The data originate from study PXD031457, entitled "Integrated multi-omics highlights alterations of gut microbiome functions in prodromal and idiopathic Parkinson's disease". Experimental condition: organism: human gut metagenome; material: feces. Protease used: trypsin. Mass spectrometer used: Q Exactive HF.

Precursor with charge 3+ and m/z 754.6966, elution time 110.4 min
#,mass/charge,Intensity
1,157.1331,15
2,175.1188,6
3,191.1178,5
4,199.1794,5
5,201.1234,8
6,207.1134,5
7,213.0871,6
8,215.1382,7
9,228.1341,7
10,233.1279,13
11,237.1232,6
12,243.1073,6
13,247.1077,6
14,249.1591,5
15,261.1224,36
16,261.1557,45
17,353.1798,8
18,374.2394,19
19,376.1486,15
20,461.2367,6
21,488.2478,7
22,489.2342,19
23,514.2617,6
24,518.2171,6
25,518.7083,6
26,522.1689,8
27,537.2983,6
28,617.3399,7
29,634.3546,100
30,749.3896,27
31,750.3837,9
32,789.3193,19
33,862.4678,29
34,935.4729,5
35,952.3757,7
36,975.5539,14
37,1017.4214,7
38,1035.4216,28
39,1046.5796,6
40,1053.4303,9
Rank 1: TGINQC[Carbamidomethyl]DYTYALLDPYLNK
Estimated confidence: high
Runners-up: none close
PTMs: carbamidomethylation on C6; Molecular formula: C101H152N24O33S; Calculated monoisotopic mass: 2261.0674 Da; Error: +0.2 ppm; Intensity explained: 78%; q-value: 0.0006; Measured neutral mass: 2261.068 Da; Stretches of unproven order: T1-Q5, C6-D7, N18-K19
Peak identities: 261.1557 -> y2 | 374.2394 -> y3 | 537.2983 -> y4 | 634.3546 -> y5 | 749.3896 -> y6 | 862.4678 -> y7 | 975.5539 -> y8 | 1046.5796 -> y9 | 514.2617 -> b5 | 789.3193 -> b7 | 952.3757 -> b8 | 1053.4303 -> b9 | 1035.4216 -> b9-H2O | 213.0871 -> internal DP | 228.1341 -> internal IN | 233.1279 -> internal PY-CO | 243.1073 -> internal NQ | 261.1224 -> internal PY | 376.1486 -> internal DPY | 488.2478 -> internal PYLN | 489.2342 -> internal LDPY | 750.3837 -> y6 isotope